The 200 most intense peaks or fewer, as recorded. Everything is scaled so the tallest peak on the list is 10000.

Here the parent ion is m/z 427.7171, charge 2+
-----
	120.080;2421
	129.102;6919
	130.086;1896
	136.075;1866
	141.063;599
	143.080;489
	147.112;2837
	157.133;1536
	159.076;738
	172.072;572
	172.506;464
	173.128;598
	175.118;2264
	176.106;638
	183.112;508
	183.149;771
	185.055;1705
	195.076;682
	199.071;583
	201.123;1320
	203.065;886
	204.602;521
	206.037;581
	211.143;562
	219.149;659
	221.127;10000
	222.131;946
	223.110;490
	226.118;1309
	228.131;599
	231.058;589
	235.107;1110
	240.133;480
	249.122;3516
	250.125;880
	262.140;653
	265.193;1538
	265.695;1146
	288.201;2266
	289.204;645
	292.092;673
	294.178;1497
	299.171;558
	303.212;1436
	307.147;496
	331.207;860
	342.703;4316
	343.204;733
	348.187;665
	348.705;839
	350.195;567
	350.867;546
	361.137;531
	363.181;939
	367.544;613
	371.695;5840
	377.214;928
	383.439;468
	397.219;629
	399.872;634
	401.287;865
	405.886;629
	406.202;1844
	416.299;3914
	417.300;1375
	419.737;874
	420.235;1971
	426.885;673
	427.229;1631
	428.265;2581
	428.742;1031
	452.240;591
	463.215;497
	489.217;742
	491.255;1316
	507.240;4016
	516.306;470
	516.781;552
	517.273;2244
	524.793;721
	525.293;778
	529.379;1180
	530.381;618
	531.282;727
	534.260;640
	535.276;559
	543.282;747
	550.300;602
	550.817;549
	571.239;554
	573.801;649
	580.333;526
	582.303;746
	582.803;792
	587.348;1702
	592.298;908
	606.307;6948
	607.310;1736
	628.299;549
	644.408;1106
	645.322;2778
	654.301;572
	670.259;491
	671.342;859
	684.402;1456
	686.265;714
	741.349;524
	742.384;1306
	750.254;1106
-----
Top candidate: TFVTGSDK
Posterior probability: 85%
Not ruled out: none of these (confidence 15%)
PTMs: none; Chemical formula: C37H59N9O14; Calculated monoisotopic mass: 853.4181 Da; Intensity explained: 31%; Cleavages seen: 4 of 7; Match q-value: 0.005; Source protein: CWF19-like protein 2 homolog (cwf-19L2, Q10946); Location: 40-47; Organism: Caenorhabditis elegans; Precursor neutral mass: 853.420 Da
Peaks accounted for: 120.080 = F immonium, 129.102 = y1-H2O+, 130.086 = y1-NH3+, 147.112 = y1+, 221.127 = a2+, 222.131 = a2+ 13C, 249.122 = b2+, 250.125 = b2+ 13C, 262.140 = y2+, 348.187 = b3+, 361.137 = internal-TGSD, 507.240 = y5+, 606.307 = y6+, 607.310 = y6+ 13C

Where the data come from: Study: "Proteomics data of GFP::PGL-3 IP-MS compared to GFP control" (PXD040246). Taxon: Caenorhabditis elegans. Conditions of this sample: material: embryos; treatment: heat stress (26 °C); extract: GFP-Trap immunoprecipitation. Digestion enzyme: trypsin. Note that the data were acquired on Orbitrap Exploris 480 with HCD fragmentation.